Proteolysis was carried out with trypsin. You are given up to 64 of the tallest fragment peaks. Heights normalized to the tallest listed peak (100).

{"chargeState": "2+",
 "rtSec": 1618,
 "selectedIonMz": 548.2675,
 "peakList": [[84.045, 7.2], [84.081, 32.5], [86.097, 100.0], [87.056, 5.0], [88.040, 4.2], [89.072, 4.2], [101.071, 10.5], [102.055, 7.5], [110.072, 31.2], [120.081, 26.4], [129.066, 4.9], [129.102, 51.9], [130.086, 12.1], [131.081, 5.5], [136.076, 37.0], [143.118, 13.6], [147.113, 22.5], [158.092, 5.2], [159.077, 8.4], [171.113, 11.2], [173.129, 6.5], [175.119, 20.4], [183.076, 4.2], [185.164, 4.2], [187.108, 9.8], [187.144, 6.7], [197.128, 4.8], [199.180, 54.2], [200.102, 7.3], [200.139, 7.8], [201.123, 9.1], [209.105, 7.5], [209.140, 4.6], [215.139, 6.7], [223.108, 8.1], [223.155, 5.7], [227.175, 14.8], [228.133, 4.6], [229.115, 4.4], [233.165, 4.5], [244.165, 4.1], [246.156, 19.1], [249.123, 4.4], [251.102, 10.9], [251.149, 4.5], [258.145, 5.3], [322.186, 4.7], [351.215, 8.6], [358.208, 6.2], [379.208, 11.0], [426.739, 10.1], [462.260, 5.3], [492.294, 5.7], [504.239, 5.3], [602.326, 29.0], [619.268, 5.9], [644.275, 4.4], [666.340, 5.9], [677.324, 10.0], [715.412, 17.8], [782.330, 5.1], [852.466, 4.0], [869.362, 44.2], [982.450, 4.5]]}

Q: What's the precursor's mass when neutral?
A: M = (m/z − 1.00728) × 2 = 1094.520 Da.

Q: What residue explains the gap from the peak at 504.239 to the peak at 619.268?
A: Gap of 115.029 observed, consistent with residue mass 115.027 for aspartate (D).

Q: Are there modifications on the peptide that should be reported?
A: No, none.

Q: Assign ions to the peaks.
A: 84.045 immonium E-H2O; 86.097 immonium L/I; 88.040 immonium D; 102.055 immonium E; 136.076 immonium Y; 158.092 y1-NH3; 175.119 y1; 199.180 a2; 227.175 b2; 246.156 y2; 504.239 y4; 619.268 y5; 782.330 y6; 869.362 y7; 982.450 y8

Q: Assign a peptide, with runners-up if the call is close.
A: IISYDEEAR (prob. 99%)

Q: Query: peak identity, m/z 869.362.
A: The peak at m/z 869.362 is assigned to y7, which represents the last 7 residues (SYDEEAR), charge 1+.

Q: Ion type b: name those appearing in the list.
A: b2.